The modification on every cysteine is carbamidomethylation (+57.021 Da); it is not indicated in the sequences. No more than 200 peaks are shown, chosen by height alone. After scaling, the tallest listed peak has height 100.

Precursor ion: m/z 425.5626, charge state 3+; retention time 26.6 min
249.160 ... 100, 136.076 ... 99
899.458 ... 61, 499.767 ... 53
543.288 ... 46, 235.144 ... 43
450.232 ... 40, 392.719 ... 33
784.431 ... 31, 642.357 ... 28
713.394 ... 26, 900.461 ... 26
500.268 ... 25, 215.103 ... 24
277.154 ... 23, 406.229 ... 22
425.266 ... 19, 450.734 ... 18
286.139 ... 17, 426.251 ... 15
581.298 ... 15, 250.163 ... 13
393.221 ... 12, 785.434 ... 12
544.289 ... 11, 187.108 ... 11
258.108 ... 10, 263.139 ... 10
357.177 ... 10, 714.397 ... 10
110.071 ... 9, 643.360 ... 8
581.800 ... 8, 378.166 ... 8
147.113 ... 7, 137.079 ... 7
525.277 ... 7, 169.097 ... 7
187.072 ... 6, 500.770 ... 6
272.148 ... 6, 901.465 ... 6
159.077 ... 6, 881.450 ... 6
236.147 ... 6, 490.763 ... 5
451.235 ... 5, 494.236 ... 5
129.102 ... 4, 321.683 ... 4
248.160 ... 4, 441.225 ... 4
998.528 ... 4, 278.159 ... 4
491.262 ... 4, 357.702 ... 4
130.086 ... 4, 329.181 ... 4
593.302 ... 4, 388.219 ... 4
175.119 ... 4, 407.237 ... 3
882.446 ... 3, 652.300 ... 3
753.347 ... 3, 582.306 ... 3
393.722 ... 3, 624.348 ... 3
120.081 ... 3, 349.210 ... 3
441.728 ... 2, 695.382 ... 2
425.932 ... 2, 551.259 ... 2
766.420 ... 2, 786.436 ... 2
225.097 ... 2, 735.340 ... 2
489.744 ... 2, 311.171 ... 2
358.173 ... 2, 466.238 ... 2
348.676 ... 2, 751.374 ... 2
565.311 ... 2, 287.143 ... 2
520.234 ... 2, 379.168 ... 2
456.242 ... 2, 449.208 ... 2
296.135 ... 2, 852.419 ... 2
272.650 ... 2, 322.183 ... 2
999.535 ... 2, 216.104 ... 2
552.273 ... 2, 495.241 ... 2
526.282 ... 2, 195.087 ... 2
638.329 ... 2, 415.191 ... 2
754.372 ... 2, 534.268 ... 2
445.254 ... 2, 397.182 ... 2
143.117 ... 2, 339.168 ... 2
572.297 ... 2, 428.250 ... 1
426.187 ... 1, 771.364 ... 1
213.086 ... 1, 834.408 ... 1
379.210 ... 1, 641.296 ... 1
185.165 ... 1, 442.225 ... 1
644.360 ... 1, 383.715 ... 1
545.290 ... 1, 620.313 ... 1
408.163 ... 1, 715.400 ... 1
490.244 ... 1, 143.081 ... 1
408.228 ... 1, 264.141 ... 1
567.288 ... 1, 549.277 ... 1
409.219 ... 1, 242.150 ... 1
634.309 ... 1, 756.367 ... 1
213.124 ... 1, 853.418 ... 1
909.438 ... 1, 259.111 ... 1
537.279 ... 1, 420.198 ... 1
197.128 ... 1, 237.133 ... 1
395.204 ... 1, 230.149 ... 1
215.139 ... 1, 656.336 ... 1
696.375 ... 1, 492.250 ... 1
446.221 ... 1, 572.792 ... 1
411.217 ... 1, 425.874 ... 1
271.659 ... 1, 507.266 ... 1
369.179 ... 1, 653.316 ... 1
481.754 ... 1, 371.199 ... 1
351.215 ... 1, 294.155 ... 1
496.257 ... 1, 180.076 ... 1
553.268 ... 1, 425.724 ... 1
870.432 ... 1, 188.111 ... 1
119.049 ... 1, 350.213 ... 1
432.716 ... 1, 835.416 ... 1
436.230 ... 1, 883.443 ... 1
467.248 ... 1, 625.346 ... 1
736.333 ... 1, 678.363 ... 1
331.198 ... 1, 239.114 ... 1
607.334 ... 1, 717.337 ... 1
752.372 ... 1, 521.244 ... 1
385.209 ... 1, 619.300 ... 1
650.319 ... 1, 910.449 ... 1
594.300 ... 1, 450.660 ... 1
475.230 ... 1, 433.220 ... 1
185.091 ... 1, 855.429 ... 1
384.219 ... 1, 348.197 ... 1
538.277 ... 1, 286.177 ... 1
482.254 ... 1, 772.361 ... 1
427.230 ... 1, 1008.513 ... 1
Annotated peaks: y1 +K at 147.113, y2 +T at 248.160, y3 +T at 349.210, y4 +G at 406.229, y5 +H at 543.288, y5++ at 272.148, y6 +V at 642.357, y6++ at 321.683, y7 +A at 713.394, y8 +A at 784.431, y8++ at 392.719, y9 +D at 899.458, y9++ at 450.232, y10 +V at 998.528, y10++ at 499.767, y11++ +Y at 581.298, b2 +LY at 277.154, y1-H2O at 129.102, y1-NH3 at 130.086, y2-H2O at 230.149, y3-H2O at 331.198, y4-H2O at 388.219, y5-H2O at 525.277, y5-H2O++ at 263.139, y6-H2O at 624.348, y7-H2O at 695.382, y7-H2O++ at 348.197, y8-H2O at 766.420, y8-H2O++ at 383.715, y9-H2O at 881.450, y9-H2O++ at 441.225, y10-H2O++ at 490.763, y11-H2O++ at 572.297, a2 at 249.160, AA internal at 143.081, GT internal at 159.077, DA internal at 187.072, VD-CO internal at 187.108, HG internal at 195.087, VD internal at 215.103, VH internal at 237.133, AAV internal at 242.150, DAA internal at 258.108, VDA internal at 286.139, VHG internal at 294.155, HGT internal at 296.135, VDAA internal at 357.177, YVD internal at 378.166, AAVH internal at 379.210, VHGT internal at 395.204, HGTT internal at 397.182, imm(H) at 110.071, imm(Y) at 136.076, imm(Y) iso1 at 137.079, VD-CO internal iso1 at 188.111, VD internal iso1 at 216.104, a2 iso1 at 250.163, DAA internal iso1 at 259.111, y5++ iso1 at 272.650, b2 iso1 at 278.159, VDA internal iso1 at 287.143, y6++ iso1 at 322.183, y3 iso1 at 350.213, YVD internal iso1 at 379.168, y8-H2O++ iso1 at 384.219, y8++ iso1 at 393.221, y8++ iso2 at 393.722, y4 iso1 at 407.237, y9-H2O++ iso1 at 441.728, y9++ iso1 at 450.734, y9++ iso2 at 451.235, y10-H2O++ iso1 at 491.262, y10++ iso1 at 500.268, y10++ iso2 at 500.770, y5-H2O iso1 at 526.282, y5 iso1 at 544.289, y5 iso2 at 545.290, y11++ iso1 at 581.800, y11++ iso2 at 582.306, y6-H2O iso1 at 625.346, y6 iso1 at 643.360, y6 iso2 at 644.360, y7 iso1 at 714.397, y7 iso2 at 715.400, y8 iso1 at 785.434, y8 iso2 at 786.436, y9 iso1 at 900.461, y9 iso2 at 901.465, y10 iso1 at 999.535
Candidate sequences: {"LYVDAAVHGTTK": "99%"}
Modifications: none | Molecular formula: C57H91N15O18 | Calculated monoisotopic mass: 1273.6667 Da | Explained intensity: 81% | Bond coverage: 11 of 11 | Residues whose order the peaks leave open: none

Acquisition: Recorded for this sample: run type: standard. For these spectra the fragmentation method was HCD. Source: synthetic peptides.